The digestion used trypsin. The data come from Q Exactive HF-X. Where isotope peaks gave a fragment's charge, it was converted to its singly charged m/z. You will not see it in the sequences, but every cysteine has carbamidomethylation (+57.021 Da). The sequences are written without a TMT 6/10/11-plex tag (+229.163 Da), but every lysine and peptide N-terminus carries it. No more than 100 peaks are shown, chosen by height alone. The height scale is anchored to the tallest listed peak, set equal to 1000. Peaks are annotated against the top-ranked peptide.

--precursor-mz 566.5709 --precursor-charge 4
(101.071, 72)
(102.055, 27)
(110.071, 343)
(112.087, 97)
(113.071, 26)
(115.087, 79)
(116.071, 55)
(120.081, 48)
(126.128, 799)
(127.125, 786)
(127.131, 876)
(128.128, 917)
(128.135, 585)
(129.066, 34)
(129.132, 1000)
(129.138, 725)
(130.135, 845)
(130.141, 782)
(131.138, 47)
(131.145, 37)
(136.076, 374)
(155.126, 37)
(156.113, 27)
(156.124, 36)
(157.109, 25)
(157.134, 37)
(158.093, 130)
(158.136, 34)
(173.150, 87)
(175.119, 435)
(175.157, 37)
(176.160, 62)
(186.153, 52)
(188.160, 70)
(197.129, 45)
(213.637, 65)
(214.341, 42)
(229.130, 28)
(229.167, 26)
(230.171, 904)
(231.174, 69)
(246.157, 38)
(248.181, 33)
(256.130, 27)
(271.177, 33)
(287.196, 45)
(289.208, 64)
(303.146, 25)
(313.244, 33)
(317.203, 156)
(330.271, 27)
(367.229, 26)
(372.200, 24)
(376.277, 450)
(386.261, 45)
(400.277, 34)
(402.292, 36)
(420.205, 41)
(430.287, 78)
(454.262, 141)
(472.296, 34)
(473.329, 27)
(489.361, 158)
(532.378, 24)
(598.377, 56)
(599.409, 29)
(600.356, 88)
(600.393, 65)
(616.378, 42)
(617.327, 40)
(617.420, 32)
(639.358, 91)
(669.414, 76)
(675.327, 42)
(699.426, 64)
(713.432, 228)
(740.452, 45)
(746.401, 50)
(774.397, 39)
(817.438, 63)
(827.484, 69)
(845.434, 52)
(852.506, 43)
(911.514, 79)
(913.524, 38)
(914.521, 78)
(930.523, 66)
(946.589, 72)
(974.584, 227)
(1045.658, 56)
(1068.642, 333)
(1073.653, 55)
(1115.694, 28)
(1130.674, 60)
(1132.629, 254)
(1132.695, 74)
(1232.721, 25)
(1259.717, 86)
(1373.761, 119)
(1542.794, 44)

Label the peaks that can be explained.
101.071 immonium Q
102.055 immonium E
110.071 immonium H
126.128 reporter ion
127.125 reporter ion
127.131 reporter ion
128.128 reporter ion
128.135 reporter ion
129.132 reporter ion
129.138 reporter ion
130.135 reporter ion
130.141 reporter ion
131.138 reporter ion
131.145 reporter ion
136.076 immonium Y
230.171 intact tag
231.174 intact tag iso1
289.208 a1
317.203 b1
376.277 y1
454.262 b2
489.361 y2
599.409 y3-18
600.393 y3-17
617.327 b3
617.420 y3
946.589 a4
974.584 b4
1045.658 a5
1073.653 b5
1130.674 b6
1259.717 b7
1373.761 b8
1542.794 b10-17

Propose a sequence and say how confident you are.
SHYKVGENADSQIK
P(correct): 99%

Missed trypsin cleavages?
n = 1; after K4.

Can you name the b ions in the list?
b1, b2, b3, b4, b5, b6, b7 and b8.

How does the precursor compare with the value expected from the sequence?
The error is -1.4 ppm relative to the theoretical m/z of 566.5717.